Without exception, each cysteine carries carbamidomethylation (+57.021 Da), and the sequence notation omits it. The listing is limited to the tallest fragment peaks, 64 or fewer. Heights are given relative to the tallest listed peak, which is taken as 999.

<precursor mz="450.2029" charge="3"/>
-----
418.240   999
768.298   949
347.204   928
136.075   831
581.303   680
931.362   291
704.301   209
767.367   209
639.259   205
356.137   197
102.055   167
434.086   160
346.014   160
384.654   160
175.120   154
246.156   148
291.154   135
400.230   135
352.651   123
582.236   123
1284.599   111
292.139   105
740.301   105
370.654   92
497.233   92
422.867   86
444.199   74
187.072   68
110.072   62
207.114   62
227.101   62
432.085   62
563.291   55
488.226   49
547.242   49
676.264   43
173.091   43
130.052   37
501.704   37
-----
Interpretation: M[+15.9949]AHPEGEYATAR (very high, 99%)
Mods: oxidation on M1
Mass error: -0.7 ppm
Bond coverage: 9 of 11
Neutral mass: 1347.587 Da
Order not shown by the fragments: M1-H3
Fragment ions:
immonium E 102.055
immonium H 110.072
immonium Y 136.075
internal-AT 173.091
y1 175.120
internal-EG 187.072
b4++ 227.101
y2 246.156
y5++ 291.154
b3-CH4SO 292.139
y3 347.204
b3 356.137
b7++ 384.654
y4-H2O 400.230
y4 418.240
precursor-H2O+++ 444.199
y9-H2O++ 488.226
y9++ 497.233
b9++ 501.704
y5-H2O 563.291
y5 581.303
b5 582.236
b6 639.259
b7-CH4SO 704.301
a7 740.301
y7 767.367
b7 768.298
b8 931.362

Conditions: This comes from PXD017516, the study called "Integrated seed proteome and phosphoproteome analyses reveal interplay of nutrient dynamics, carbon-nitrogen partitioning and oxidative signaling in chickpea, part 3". Species of origin: Cicer arietinum. Phosphoproteome study of chickpea seeds across three sequential developmental phases (nutrient synthesis, accumulation and utilization), spanning the photoheterotrophic developing seed to mature and germinating seeds. TiO2-enriched phosphopeptides from each phase were analysed in triplicate. Proteins were cut into peptides with trypsin. What were the spectra measured on? TripleTOF 6600.